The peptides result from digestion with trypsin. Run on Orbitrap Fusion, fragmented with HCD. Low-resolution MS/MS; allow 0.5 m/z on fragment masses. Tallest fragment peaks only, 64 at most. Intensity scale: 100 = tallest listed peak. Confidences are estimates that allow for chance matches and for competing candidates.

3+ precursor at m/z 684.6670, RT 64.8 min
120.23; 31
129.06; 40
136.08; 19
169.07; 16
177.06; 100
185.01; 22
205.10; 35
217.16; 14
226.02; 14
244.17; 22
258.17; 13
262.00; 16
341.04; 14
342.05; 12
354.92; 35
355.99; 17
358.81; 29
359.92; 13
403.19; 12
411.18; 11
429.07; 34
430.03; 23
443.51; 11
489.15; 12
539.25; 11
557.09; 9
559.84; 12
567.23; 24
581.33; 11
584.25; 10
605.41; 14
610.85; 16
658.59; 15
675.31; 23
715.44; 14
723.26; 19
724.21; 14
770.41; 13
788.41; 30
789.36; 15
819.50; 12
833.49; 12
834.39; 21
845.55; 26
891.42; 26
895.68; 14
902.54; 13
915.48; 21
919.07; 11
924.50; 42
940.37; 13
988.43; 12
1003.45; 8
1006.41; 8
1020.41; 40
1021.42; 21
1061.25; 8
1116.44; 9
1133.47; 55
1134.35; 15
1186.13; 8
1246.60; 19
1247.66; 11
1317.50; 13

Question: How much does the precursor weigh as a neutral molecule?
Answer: Subtract 1.00728 from the m/z and multiply the result by 3: 2050.979 Da.

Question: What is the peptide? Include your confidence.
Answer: GFGTDEQAIIECLGNRSNK
Confidence: very strong

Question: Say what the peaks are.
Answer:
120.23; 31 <imm. F>
129.06; 40 <y1-18>
136.08; 19 <unknown>
169.07; 16 <unknown>
177.06; 100 <a2>
185.01; 22 <unknown>
205.10; 35 <b2>
217.16; 14 <unknown>
226.02; 14 <unknown>
244.17; 22 <b3-18 or y2-17>
258.17; 13 <unknown>
262.00; 16 <b3>
341.04; 14 <y9^3+>
342.05; 12 <unknown>
354.92; 35 <unknown>
355.99; 17 <unknown>
358.81; 29 <unknown>
359.92; 13 <unknown>
403.19; 12 <unknown>
411.18; 11 <unknown>
429.07; 34 <unknown>
430.03; 23 <unknown>
443.51; 11 <unknown>
489.15; 12 <unknown>
539.25; 11 <unknown>
557.09; 9 <unknown>
559.84; 12 <unknown>
567.23; 24 <y10^2+>
581.33; 11 <b11^2+>
584.25; 10 <unknown>
605.41; 14 <unknown>
610.85; 16 <unknown>
658.59; 15 <unknown>
675.31; 23 <y6>
715.44; 14 <unknown>
723.26; 19 <y13^2+>
724.21; 14 <unknown>
770.41; 13 <y7-18>
788.41; 30 <y7>
789.36; 15 <y7 isotope>
819.50; 12 <unknown>
833.49; 12 <unknown>
834.39; 21 <unknown>
845.55; 26 <y15^2+>
891.42; 26 <y8>
895.68; 14 <unknown>
902.54; 13 <unknown>
915.48; 21 <y17-18^2+>
919.07; 11 <unknown>
924.50; 42 <y17^2+>
940.37; 13 <unknown>
988.43; 12 <unknown>
1003.45; 8 <y9-17>
1006.41; 8 <unknown>
1020.41; 40 <y9>
1021.42; 21 <y9 isotope>
1061.25; 8 <unknown>
1116.44; 9 <unknown>
1133.47; 55 <y10>
1134.35; 15 <y10 isotope>
1186.13; 8 <unknown>
1246.60; 19 <y11>
1247.66; 11 <y11 isotope>
1317.50; 13 <unknown>

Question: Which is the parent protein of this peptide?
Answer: Annexin (anxa11.S, Q641H0), residues 212 to 230.

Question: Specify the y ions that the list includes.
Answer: y6, y7, y8, y9, y10, y11, y13, y15 and y17.